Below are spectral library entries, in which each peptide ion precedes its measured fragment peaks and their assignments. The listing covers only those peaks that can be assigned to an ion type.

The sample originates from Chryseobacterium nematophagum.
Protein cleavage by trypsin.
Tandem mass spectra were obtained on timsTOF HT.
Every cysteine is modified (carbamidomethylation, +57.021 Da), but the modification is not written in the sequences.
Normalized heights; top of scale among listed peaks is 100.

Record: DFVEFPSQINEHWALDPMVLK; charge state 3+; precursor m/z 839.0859
(2253.140,40) y19
(2154.074,91) y18
(2136.064,11) y18-H2O
(2025.028,100) y17
(2007.020,6) y17-H2O
(1877.955,8) y16
(1780.906,6) y15
(1565.812,10) y13
(1072.590,5) y9
(1063.498,3) b9
(930.971,4) y16-NH3++
(886.510,5) y8
(815.469,3) y7
(702.387,4) y6
(638.283,9) b5
(587.359,30) y5
(491.214,28) b4
(463.217,4) a4
(376.186,6) int FVE
(362.173,25) b3
(263.106,7) b2
(235.108,8) a2
Confidence in the match: confident, 99%